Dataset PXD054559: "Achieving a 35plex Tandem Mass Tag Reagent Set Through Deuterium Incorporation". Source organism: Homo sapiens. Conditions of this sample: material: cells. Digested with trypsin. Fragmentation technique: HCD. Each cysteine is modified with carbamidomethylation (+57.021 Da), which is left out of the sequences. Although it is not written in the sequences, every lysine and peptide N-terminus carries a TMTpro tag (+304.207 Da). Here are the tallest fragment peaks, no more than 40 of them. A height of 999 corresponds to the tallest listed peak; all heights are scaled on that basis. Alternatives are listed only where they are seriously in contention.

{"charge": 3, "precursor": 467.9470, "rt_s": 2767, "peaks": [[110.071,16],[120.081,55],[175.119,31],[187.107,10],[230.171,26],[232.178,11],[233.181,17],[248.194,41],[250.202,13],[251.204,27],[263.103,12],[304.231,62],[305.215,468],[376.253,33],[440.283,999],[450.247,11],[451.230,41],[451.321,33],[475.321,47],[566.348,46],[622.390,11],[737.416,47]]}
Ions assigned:
mz,ion
451.32,y1
566.35,y2
376.25,b1
475.32,b2
622.39,b3
737.42,b4
120.08,immonium F
305.22,intact tag
First choice: AVFDVDK (0.90)
Mods: only the fixed ones; Formula: C52[13C]14H106N10[15N]4O18; Monoisotopic mass: 1400.8161 Da; Explained intensity: 36%; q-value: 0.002; Taxon: Homo sapiens; Measured neutral mass: 1400.819 Da; Order taken from the database: none